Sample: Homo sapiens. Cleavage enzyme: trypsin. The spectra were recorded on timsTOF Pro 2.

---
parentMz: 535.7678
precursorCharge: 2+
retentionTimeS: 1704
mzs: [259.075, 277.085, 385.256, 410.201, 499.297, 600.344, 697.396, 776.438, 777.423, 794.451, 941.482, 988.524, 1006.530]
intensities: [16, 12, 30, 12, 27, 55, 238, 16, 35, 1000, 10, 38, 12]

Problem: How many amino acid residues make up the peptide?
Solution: Peptide length = 9 residues.

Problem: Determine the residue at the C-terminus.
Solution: Arginine (R).

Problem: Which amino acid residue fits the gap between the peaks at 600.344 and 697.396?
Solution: The residue matching the gap of 97.052 is proline (P), residue mass 97.053.

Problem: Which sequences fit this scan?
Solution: EM[Oxidation]PPTNPIR
Conf.: 0.99
Competing matches: nothing close

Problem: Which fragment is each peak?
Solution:
259.075: b2-H2O
277.085: b2
385.256: y3
410.201: int. PPTN
499.297: y4
600.344: y5
697.396: y6
776.438: y7-H2O
777.423: y7-NH3
794.451: y7
941.482: y8